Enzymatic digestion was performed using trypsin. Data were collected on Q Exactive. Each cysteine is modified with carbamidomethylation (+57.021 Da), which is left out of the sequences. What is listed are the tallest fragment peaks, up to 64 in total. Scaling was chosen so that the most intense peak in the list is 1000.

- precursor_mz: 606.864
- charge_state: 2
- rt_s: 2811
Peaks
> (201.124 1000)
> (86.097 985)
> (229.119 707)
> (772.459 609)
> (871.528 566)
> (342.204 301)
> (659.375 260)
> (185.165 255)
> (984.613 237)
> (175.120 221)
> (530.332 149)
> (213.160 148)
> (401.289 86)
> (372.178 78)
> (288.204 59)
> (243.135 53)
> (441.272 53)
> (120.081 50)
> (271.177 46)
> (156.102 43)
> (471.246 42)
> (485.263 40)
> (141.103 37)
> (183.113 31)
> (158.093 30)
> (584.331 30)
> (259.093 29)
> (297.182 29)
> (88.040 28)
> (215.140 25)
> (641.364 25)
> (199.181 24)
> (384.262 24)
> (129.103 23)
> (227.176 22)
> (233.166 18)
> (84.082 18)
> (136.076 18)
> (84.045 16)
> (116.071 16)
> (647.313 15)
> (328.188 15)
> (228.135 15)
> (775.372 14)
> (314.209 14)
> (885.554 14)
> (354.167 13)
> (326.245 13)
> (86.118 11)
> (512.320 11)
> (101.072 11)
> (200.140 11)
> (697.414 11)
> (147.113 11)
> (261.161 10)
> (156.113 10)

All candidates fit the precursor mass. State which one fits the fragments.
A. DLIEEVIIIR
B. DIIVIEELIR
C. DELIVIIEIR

The peptide is DIIVIEELIR (B).

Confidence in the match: confident
Peak labels: immonium E-18 = 84.05 | immonium L/I = 86.10 | a1 = 88.04 | y1-17 = 158.09 | y1 = 175.12 | int(IV-28) = 185.17 | int(II-28) = 199.18 | a2 = 201.12 | int(IV) = 213.16 | int(IE-28) = 215.14 | int(II) = 227.18 | b2 = 229.12 | int(IE) = 243.14 | int(EE) = 259.09 | y2-17 = 271.18 | y2 = 288.20 | a3 = 314.21 | int(IIV) = 326.25 | b3 = 342.20 | int(IEE-18) = 354.17 | int(IEE) = 372.18 | y3-17 = 384.26 | y3 = 401.29 | b4 = 441.27 | int(VIEE) = 471.25 | int(IEEL) = 485.26 | y4-18 = 512.32 | y4 = 530.33 | y5-18 = 641.36 | y5 = 659.38 | y6 = 772.46 | y7 = 871.53 | y8 = 984.61